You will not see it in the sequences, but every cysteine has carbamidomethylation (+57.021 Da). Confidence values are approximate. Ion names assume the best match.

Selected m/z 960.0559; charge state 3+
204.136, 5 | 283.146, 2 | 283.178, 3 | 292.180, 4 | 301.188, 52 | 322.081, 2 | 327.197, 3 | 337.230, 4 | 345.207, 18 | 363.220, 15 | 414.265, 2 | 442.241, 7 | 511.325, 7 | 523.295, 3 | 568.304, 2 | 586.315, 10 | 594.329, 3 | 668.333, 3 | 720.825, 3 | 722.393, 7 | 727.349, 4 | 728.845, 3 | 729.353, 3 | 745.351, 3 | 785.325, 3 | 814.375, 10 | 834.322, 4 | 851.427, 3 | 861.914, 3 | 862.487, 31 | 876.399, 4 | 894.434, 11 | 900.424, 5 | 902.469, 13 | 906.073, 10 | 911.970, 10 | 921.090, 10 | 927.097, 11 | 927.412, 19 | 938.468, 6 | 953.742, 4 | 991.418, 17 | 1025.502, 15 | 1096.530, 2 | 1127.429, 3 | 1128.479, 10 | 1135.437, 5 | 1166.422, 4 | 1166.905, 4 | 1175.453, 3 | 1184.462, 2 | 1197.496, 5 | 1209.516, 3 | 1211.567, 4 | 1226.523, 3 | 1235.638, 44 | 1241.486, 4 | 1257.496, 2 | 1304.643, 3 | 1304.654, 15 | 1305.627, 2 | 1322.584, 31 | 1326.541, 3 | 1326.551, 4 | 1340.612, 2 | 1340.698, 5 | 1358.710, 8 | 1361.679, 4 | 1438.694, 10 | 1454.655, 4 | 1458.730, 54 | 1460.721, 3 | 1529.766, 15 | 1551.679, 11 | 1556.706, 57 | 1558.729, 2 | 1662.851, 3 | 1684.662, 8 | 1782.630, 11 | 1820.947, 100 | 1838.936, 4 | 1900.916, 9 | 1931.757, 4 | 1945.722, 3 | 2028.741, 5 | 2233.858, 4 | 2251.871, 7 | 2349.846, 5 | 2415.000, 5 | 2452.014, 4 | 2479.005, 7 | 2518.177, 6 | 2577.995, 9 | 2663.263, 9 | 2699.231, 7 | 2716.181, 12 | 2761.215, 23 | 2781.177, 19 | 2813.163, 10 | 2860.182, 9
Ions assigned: 204.136 y2, 301.188 y3, 511.325 y5, 1096.530 y10, 1211.567 y11, 1340.612 y12, 1454.655 y13, 1175.453 y20²⁺, 442.241 b4, 745.351 b7, 876.399 b8, 991.418 b9, 1128.479 b10, 1782.630 b15, 1945.722 b16, 2577.995 b22, 283.178 y3-H2O, 1322.584 y12-H2O, 727.349 b7-H2O, 1197.496 b11-H3PO4, 1326.541 b12-H3PO4, 785.325 b14-H3PO4²⁺, 1684.662 b15-H3PO4, 2028.741 b17-H2O, 1135.437 b20-H3PO4²⁺, 927.412 precursor-H3PO4³⁺
Candidates, best first:
1. GRLDSSEMDHS(+79.97)ENEDYTM(+15.99)SSPLPGK: confident
PTMs: phosphorylation on S11 and oxidation on M18
Elemental formula: C113H177N32O50PS2
Share of listed intensity explained: 24%
Bonds covered: 14 of 24
Protein match: Sister chromatid cohesion protein PDS5 homolog B (PDS5B, Q9NTI5)
Measured neutral mass: 2877.146 Da

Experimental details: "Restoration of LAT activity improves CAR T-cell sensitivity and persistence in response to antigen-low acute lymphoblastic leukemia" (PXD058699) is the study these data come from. Species: Homo sapiens. Enzyme used for proteolysis: trypsin. What were the spectra measured on? Q Exactive HF-X. Multiply charged fragments may be listed at their singly charged m/z, since the data were charge-deconvoluted.